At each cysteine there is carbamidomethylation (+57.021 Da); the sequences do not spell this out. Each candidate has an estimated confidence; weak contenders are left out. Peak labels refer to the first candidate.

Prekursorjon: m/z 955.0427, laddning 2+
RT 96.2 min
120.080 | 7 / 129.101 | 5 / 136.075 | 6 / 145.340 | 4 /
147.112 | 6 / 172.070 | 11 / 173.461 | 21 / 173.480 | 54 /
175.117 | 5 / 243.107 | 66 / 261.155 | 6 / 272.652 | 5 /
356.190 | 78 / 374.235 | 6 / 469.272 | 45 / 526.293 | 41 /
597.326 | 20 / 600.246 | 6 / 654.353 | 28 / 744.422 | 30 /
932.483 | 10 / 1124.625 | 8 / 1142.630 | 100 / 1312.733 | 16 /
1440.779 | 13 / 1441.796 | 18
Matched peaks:
y1: 147.112
y2: 261.155
y3: 374.235
y7: 744.422
y11: 1142.630
y13: 1312.733
y15: 1440.779
b1: 172.070
b2: 243.107
b3: 356.190
b4: 469.272
b5: 526.293
b6: 597.326
b7: 654.353
y1-H2O: 129.101
y11-H2O: 1124.625
Peptide: (+43.01)-QALLGAGLPLSTPATTINK (90%)
Mods: carbamylation on the N-terminus
Calculated mass: 1908.0680 Da
Explained intensity: 78%
Bonds covered: 12 of 18
Observed mass: 1908.071 Da
Order not fixed by the main ion series: P9-T12, P13-T16

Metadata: The material is from Labeo rohita. Conditions of this sample: material: intestine tissue; treatment: vehicle (PBS injection); time: 48 hours post infection. The protein sample was treated with trypsin for digestion. Data were collected with HCD fragmentation on Orbitrap Fusion.